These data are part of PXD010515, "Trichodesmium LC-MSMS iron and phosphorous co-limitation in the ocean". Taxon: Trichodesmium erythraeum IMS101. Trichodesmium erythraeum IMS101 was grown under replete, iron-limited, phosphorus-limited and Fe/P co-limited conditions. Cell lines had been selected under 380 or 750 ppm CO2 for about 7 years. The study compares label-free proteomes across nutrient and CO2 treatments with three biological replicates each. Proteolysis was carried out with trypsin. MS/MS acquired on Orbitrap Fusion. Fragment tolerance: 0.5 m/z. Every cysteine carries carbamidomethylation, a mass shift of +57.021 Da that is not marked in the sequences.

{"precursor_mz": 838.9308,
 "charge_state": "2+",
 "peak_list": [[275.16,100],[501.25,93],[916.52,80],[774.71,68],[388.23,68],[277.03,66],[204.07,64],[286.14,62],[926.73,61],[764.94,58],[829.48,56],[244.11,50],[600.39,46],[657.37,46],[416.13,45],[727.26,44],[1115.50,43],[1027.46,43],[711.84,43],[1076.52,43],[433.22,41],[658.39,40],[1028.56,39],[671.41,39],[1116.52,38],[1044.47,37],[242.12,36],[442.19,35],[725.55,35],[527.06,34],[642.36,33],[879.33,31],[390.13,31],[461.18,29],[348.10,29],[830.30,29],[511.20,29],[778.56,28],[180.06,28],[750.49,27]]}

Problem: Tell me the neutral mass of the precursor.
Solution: Neutral mass: 1675.847 Da; formula: (m/z − 1.00728) × 2.

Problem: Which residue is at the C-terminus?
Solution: It is lysine (K).

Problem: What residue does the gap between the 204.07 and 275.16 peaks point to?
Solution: A difference of 71.09 is observed; it matches alanine (A), residue mass 71.04.

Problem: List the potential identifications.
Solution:
1. TAIM(+15.99)EAQSGDGVLIAGK | 0.99

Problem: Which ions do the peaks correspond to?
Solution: 204.07 -> y2, 275.16 -> y3, 286.14 -> b3, 388.23 -> y4, 433.22 -> b4, 501.25 -> y5, 600.39 -> y6, 657.37 -> y7, 829.48 -> y9, 916.52 -> y10, 1044.47 -> y11, 1115.50 -> y12, 1116.52 -> y12 13C

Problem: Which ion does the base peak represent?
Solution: The ion at m/z 275.16 is y3, corresponding to the last 3 residues (AGK), charge 1+.